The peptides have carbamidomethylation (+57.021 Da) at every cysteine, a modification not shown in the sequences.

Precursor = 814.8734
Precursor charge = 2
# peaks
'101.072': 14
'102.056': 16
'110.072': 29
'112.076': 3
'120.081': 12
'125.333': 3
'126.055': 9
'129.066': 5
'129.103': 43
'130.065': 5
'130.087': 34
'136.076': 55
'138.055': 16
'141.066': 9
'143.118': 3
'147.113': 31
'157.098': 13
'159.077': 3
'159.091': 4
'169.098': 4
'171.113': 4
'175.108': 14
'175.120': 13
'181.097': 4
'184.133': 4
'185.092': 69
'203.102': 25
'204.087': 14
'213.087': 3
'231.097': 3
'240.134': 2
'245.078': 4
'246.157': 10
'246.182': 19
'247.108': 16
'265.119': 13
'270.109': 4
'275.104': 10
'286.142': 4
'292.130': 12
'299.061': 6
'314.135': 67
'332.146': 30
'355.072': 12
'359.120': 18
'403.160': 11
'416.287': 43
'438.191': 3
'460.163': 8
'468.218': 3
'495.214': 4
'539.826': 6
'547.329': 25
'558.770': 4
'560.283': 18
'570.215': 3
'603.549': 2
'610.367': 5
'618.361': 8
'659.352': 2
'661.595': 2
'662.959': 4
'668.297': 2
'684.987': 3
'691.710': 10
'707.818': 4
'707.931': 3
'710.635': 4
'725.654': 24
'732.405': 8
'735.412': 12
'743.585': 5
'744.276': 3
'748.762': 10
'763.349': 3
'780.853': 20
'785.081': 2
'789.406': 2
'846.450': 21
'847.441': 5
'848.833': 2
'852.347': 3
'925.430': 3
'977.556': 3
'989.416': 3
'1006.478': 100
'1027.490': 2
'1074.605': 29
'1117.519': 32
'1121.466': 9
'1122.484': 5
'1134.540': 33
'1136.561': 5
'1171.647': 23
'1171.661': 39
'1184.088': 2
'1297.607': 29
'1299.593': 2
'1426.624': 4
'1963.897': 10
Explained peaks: {"y1": 147.11, "y2": 246.18, "y4": 416.29, "y5": 547.33, "y6": 618.36, "y7": 732.41, "y8": 846.45, "y9": 1006.48, "y10": 1134.54, "y11": 1297.61, "b2": 203.10, "b3": 332.15, "b4": 495.21, "y1-H2O": 129.10, "y1-NH3": 130.09, "y10-NH3": 1117.52, "b2-H2O": 185.09, "b3-H2O": 314.14, "a2": 175.11, "internal GL-CO": 143.12, "internal GL": 171.11, "internal TE-H2O": 213.09, "internal TE": 231.10, "internal YQ": 292.13, "internal CNNA": 460.16, "immonium Q": 101.07, "immonium E": 102.06, "immonium Y": 136.08}
Proposed peptide: TTEYQCNNAMGLVK, confident
Modified residues: only the fixed ones
Elemental formula: C67H109N19O24S2
Neutral mass: 1627.732 Da
Order not fixed by the main ion series: G11-L12

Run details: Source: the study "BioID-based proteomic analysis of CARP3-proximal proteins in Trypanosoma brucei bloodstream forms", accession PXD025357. Derived from Trypanosoma brucei. Recorded for this sample: material: cells; time: bloodstream form. Digest: trypsin. The experiment used Q Exactive as its mass spectrometer. Note that fragments of known charge are reported as if singly charged.